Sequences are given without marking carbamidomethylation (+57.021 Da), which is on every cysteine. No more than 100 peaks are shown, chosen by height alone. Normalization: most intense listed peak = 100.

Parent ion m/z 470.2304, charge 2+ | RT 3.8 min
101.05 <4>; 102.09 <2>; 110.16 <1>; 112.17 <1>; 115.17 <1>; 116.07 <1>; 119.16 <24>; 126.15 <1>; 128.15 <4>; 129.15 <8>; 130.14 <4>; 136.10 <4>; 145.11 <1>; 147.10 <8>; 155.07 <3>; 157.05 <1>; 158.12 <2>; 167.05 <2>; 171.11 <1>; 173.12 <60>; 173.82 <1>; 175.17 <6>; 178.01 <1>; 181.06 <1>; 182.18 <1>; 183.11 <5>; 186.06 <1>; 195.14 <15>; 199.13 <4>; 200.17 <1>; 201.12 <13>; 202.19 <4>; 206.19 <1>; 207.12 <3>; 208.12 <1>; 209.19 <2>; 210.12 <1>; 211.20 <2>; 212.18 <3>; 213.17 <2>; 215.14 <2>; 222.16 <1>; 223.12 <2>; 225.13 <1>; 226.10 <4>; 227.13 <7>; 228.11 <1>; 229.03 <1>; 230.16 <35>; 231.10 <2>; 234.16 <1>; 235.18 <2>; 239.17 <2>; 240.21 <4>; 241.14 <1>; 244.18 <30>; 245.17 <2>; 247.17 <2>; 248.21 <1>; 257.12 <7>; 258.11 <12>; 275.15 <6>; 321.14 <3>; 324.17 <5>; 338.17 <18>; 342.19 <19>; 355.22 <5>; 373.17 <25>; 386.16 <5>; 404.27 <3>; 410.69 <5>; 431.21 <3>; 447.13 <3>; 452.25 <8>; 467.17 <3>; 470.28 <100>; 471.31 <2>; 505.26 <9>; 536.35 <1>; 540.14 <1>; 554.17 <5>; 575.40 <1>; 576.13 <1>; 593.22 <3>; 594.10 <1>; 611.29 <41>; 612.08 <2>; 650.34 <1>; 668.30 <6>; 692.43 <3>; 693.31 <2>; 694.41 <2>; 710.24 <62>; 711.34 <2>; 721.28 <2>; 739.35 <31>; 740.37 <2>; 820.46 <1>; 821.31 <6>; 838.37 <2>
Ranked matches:
* TQVGSEYR, 0.99
Theoretical neutral mass: 938.4458 Da
Precursor error: +0.5 ppm
Matched intensity: 28%
Measured neutral mass: 938.446 Da
Residues the ladder does not order: none
Peak labels: 175.17: y1, 338.17: y2, 467.17: y3, 611.29: y5, 710.24: y6, 838.37: y7, 230.16: b2, 386.16: b4, 158.12: y1-NH3, 321.14: y2-NH3, 593.22: y5-H2O, 692.43: y6-H2O, 821.31: y7-NH3, 410.69: y7-H2O²⁺, 212.18: b2-H2O, 136.10: imm Y, 594.10: y5-H2O iso1, 711.34: y6 iso1

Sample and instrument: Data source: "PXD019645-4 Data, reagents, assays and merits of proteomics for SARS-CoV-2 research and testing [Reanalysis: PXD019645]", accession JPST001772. Digestion protease: trypsin. Acquired on Orbitrap Fusion Lumos. Expect fragment mass errors of up to 0.5 m/z.